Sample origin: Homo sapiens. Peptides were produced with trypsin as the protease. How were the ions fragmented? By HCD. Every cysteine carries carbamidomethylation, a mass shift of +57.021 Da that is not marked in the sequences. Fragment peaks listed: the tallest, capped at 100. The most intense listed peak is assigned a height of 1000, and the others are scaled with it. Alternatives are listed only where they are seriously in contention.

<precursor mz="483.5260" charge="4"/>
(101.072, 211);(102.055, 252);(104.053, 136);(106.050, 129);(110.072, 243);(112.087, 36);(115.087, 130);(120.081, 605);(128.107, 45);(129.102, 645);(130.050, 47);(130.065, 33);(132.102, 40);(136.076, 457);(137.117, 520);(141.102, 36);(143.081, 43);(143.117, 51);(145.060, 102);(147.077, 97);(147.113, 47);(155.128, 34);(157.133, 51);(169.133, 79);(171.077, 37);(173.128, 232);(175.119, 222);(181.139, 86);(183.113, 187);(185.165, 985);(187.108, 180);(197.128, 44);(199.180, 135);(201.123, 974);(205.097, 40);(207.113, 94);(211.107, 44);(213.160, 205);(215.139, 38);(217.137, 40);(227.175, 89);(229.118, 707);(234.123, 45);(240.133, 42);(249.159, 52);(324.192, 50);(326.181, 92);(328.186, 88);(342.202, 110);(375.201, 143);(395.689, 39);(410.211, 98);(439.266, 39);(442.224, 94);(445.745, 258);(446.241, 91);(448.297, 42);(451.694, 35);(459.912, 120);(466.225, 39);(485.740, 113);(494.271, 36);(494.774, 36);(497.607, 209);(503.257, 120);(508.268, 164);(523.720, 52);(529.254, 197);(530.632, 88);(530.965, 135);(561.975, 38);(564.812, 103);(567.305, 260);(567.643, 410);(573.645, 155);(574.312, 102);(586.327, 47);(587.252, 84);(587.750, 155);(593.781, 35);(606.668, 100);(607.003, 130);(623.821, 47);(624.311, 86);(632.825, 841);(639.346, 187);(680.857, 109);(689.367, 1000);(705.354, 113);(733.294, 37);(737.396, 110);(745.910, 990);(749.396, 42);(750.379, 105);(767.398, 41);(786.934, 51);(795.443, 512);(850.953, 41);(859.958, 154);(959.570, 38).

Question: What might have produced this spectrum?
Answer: IVEVLLMKDRETNKSR
Chance of being right: 0.99

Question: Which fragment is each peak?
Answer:
102.055,Imm-E
104.053,Imm-M
112.087,Imm-R-NH3
175.119,y1
185.165,a2
199.180,internal LL-CO
201.123,internal VE-CO
211.107,internal VE-H2O
213.160,b2
227.175,internal LL
229.118,internal VE
324.192,b3-H2O
328.186,internal VEV
342.202,b3
445.745,y7++
459.912,y11+++
497.607,y12+++
503.257,y8++
530.632,y13+++
530.965,y13+++ isotope
567.305,y9++
573.645,y14+++
586.327,b15+++
606.668,y15+++
607.003,y15+++ isotope
623.821,y10-H2O++
624.311,y10-NH3++
632.825,y10++
680.857,y11-NH3++
689.367,y11++
737.396,y12-NH3++
745.910,y12++
786.934,y13-NH3++
795.443,y13++
850.953,y14-H2O++
859.958,y14++